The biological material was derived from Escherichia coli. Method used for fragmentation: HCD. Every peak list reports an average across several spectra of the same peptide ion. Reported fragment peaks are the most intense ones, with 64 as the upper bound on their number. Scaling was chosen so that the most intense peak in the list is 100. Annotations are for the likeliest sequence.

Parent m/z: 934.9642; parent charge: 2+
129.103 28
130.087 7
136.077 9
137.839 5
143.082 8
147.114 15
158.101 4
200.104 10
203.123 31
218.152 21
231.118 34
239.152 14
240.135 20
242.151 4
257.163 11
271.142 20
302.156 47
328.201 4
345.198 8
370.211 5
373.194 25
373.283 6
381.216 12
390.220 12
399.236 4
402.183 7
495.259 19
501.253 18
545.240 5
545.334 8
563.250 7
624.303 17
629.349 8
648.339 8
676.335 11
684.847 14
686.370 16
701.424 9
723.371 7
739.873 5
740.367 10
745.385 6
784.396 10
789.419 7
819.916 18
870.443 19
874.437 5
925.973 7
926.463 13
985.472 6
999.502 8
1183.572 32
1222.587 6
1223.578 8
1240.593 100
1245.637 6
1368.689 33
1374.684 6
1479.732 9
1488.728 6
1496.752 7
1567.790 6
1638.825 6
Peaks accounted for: 147.114 [y1 +K], 218.152 [y2 +A], 381.216 [y3 +Y], 495.259 [y4 +N], 624.303 [y5 +E], 723.371 [y6 +V], 870.443 [y7 +F], 985.472 [y8 +D], 1183.572 [y10 +PT], 1240.593 [y11 +G], 1368.689 [y12 +K], 684.847 [y12²⁺], 1496.752 [y13 +Q], 1567.790 [y14 +A], 784.396 [y14²⁺], 1638.825 [y15 +A], 819.916 [y15²⁺], 231.118 [b2 +MV], 302.156 [b3 +A], 373.194 [b4 +A], 501.253 [b5 +Q], 629.349 [b6 +K], 686.370 [b7 +G], 999.502 [b10 +PTD], 1245.637 [b12 +FV], 1374.684 [b13 +E], 1488.728 [b14 +N], 129.103 [y1-H2O], 130.087 [y1-NH3], 1222.587 [y11-H2O], 676.335 [y12-NH3²⁺], 1479.732 [y13-NH3], 739.873 [y13-H2O²⁺], 740.367 [y13-NH3²⁺], 203.123 [a2], 345.198 [a4], 925.973 [p-H2O²⁺], 926.463 [p-NH3²⁺], 143.082 [internal AA], 200.104 [internal AQ], 242.151 [internal VAA], 257.163 [internal QK], 271.142 [internal AAQ], 328.201 [internal AQK], 370.211 [internal VAAQ], 399.236 [internal AAQK], 136.077 [immonium Y], 1223.578 [y11-H2O 13C]
Candidate: MVAAQKGPTDFVENYAK
Certainty: very high
Mods: none
Chemical formula: C83H129N21O26S
Bond coverage: 14 of 16
Species: Escherichia coli
Residues whose order the peaks leave open: M1-V2, P8-T9